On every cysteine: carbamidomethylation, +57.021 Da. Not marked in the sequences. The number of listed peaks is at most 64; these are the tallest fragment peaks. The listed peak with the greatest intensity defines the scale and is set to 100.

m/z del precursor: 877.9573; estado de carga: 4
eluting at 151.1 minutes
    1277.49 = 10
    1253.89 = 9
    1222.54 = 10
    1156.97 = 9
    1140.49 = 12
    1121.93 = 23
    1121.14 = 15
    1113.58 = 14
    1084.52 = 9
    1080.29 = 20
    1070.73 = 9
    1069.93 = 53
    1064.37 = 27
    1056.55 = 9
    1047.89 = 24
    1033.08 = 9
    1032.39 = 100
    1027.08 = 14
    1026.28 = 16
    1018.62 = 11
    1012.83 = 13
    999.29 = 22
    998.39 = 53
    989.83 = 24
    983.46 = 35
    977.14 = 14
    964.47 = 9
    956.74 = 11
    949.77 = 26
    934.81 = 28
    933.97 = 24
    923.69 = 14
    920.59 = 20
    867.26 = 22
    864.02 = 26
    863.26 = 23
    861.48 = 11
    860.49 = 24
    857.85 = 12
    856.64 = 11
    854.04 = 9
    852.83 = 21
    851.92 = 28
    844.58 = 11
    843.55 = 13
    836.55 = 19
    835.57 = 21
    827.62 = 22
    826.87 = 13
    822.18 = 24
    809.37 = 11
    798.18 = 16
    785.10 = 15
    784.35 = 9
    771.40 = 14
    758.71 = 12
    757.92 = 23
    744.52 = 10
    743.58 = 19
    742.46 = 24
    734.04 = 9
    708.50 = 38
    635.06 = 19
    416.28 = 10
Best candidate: [Carbamyl]-GAMLFTSHDHQFVQTIANRIIEITPNGIVDK (confidence 0.55); else none of these (confidence 0.45)
Peaks accounted for:
    1277.49 = 10 unknown
    1253.89 = 9 y22++
    1222.54 = 10 unknown
    1156.97 = 9 unknown
    1140.49 = 12 b10
    1121.93 = 23 unknown
    1121.14 = 15 y20++
    1113.58 = 14 unknown
    1084.52 = 9 unknown
    1080.29 = 20 unknown
    1070.73 = 9 unknown
    1069.93 = 53 y28+++
    1064.37 = 27 unknown
    1056.55 = 9 unknown
    1047.89 = 24 y19++
    1033.08 = 9 unknown
    1032.39 = 100 unknown
    1027.08 = 14 unknown
    1026.28 = 16 unknown
    1018.62 = 11 unknown
    1012.83 = 13 unknown
    999.29 = 22 unknown
    998.39 = 53 y18++
    989.83 = 24 unknown
    983.46 = 35 unknown
    977.14 = 14 unknown
    964.47 = 9 b17++
    956.74 = 11 y9
    949.77 = 26 unknown
    934.81 = 28 unknown
    933.97 = 24 y17++
    923.69 = 14 unknown
    920.59 = 20 unknown
    867.26 = 22 unknown
    864.02 = 26 unknown
    863.26 = 23 unknown
    861.48 = 11 unknown
    860.49 = 24 unknown
    857.85 = 12 unknown
    856.64 = 11 unknown
    854.04 = 9 unknown
    852.83 = 21 unknown
    851.92 = 28 unknown
    844.58 = 11 unknown
    843.55 = 13 y8
    836.55 = 19 unknown
    835.57 = 21 unknown
    827.62 = 22 unknown
    826.87 = 13 unknown
    822.18 = 24 unknown
    809.37 = 11 unknown
    798.18 = 16 unknown
    785.10 = 15 unknown
    784.35 = 9 unknown
    771.40 = 14 unknown
    758.71 = 12 unknown
    757.92 = 23 b13++
    744.52 = 10 unknown
    743.58 = 19 unknown
    742.46 = 24 y7
    734.04 = 9 unknown
    708.50 = 38 b12++
    635.06 = 19 b11++
    416.28 = 10 b4

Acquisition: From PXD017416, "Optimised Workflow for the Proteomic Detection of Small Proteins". Taxon: Bacillus subtilis subsp. subtilis str. 168. The sample: strain: 168 trp+; material: cells; extract: Lys-C digest; method: LTQ Orbitrap Elite, CID. The peptide ions were fragmented by CID. Expect fragment mass errors of up to 0.5 m/z.